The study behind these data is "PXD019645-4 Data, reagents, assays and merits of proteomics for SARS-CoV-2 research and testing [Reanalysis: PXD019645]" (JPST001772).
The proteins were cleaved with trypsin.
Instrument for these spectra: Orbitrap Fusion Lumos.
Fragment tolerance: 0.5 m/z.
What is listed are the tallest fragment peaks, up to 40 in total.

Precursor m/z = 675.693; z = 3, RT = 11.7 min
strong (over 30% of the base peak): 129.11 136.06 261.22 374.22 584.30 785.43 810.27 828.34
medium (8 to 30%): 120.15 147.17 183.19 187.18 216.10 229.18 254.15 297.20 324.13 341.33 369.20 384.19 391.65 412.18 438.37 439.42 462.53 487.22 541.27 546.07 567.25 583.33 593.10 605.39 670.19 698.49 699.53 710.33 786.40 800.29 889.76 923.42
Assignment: KSFYGSGTIDALSNPILNK
Match probability: 99%
Modifications: none; Chemical formula: C91H145N23O29; Share of listed intensity explained: 64%; Cleavages seen: 10 of 18; Precursor neutral mass: 2024.057 Da; Order taken from the database: K1-S2, F3-G5, S6-T8, I9-L12
Explained peaks: 584.30 is y5, 785.43 is y7, 129.11 is y1-H2O, 810.27 is b8-H2O, 828.34 is b8, 374.22 is y3, 136.06 is imm. Y, 261.22 is y2, 698.49 is y6, 786.40 is y7 13C, 147.17 is y1, 487.22 is y4, 216.10 is b2, 710.33 is b7-NH3, 567.25 is y5-NH3, 120.15 is imm. F, 583.33 is b5, 923.42 is b9-H2O